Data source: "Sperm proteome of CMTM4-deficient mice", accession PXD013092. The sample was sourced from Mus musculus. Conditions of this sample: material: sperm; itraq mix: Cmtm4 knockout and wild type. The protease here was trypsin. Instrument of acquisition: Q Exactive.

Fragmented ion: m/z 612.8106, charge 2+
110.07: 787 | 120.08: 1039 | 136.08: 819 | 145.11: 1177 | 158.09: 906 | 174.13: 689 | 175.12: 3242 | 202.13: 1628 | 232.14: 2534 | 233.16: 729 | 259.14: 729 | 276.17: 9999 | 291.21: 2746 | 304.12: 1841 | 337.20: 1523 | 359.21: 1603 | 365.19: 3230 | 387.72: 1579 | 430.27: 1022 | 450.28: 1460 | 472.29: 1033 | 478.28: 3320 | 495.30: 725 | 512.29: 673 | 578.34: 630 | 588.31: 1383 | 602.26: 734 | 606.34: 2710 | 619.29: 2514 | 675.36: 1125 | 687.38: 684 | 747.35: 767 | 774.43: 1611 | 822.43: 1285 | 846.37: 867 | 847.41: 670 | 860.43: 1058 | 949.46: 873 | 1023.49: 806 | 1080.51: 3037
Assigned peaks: 175.12 y1 +R, 276.17 y2 +T, 619.29 y5 +PMD, 747.35 y6 +Q, 860.43 y7 +L, 1023.49 y8 +Y, 202.13 b1 +(itraq4)-G, 365.19 b2 +Y, 478.28 b3 +L, 606.34 b4 +Q, 949.46 b7 +PMD, 158.09 y1-17, 259.14 y2-17, 602.26 y5-17, 174.13 a1, 337.20 a2, 450.28 a3, 578.34 a4, 136.08 imm Y, 145.11 whole tag
Proposed peptides:
1. (itraq4)-GYLQPMDTR (prob. 0.99)
Modifications: an iTRAQ 4-plex tag on the N-terminus; Elemental formula: C50[13C]3H85N14[15N]O16S; Calculated monoisotopic mass: 1223.6090 Da; Mass error: -2.0 ppm; Share of listed intensity explained: 59%; Bonds covered: 6 of 8; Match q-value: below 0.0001; From protein: Trafficking protein particle complex subunit 13 (Trappc13, Q3TIR1)